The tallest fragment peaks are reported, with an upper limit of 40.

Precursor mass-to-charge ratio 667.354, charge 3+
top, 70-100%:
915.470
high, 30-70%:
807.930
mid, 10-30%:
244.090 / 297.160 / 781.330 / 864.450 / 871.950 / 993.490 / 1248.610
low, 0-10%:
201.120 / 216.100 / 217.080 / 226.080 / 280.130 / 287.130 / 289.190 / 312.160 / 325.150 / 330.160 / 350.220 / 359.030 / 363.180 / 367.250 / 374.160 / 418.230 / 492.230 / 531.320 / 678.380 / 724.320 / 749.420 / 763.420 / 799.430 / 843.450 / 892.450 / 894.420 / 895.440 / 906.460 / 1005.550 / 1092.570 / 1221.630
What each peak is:
363.180 → y(3)
492.230 → y(4)
724.320 → y(6)
781.330 → y(7)
894.420 → y(8)
993.490 → y(9)
1248.610 → y(12)
807.930 → y(15)++
843.450 → y(16)++
871.950 → y(17)++
915.470 → y(18)++
906.460 → y(18)-H2O++
297.160 → b(4)-H2O
216.100 → internal SGA
Ranked matches:
  AVSGAPLRPGTVLGTMEMGR (almost certain)
Calculated mass: 1999.0343 Da; Matched intensity: 63%; Bonds covered: 11 of 19; Protein match: Aflatoxin B1 aldehyde reductase member 2 (Akr7a2, Q8CG45); Observed mass: 1999.040 Da

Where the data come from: Taxonomy: Rattus norvegicus. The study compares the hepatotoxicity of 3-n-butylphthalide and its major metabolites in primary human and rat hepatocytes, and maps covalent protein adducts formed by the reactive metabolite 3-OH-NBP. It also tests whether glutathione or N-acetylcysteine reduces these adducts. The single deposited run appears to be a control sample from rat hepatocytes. Protease for the digest: trypsin. Mass spectrometer: Q Exactive HF-X.